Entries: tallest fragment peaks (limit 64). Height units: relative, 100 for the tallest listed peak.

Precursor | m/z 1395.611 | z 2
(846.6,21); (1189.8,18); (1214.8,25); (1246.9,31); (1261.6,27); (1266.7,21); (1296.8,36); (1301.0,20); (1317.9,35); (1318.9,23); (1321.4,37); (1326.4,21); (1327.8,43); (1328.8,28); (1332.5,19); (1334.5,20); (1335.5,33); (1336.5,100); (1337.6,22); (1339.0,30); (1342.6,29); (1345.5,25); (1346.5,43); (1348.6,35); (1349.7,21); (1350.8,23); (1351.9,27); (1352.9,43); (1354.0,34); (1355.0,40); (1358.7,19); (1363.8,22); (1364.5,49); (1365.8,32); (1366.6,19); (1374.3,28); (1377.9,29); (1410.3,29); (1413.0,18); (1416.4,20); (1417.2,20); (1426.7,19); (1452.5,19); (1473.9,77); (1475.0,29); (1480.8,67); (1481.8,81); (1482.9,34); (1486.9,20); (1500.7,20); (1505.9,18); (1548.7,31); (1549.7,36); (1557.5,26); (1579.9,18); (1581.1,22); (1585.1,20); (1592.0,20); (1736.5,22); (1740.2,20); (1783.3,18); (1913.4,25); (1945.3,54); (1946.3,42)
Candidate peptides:
- GPADFGWDPVFQPDGSDFTYAEM(ox)PK - fairly confident
Mods: oxidation on M23; Molecular formula: C128H172N28O41S; Share of listed intensity explained: 17%; Bond coverage: 4 of 24; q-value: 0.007
Peak annotations: {"846.6": "b8", "1189.8": "b11", "1261.6": "y11", "1317.9": "b12", "1318.9": "b12 13C", "1473.9": "y13", "1475.0": "y13 13C", "1945.3": "y17", "1946.3": "y17 13C"}

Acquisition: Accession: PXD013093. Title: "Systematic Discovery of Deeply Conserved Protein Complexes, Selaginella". The analysed material came from Selaginella moellendorffii. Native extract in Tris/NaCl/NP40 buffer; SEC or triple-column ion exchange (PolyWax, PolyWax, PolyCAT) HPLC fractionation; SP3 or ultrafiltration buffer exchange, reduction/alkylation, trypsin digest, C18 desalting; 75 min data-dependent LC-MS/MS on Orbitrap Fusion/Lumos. Sample conditions: run type: fraction series; material: green tissue; extract: native protein extract, size exclusion chromatography; fraction: SEC fraction 26. Enzyme used for proteolysis: trypsin. Data were collected on Orbitrap Fusion Lumos. MS2 resolution: low (0.5 m/z tolerance).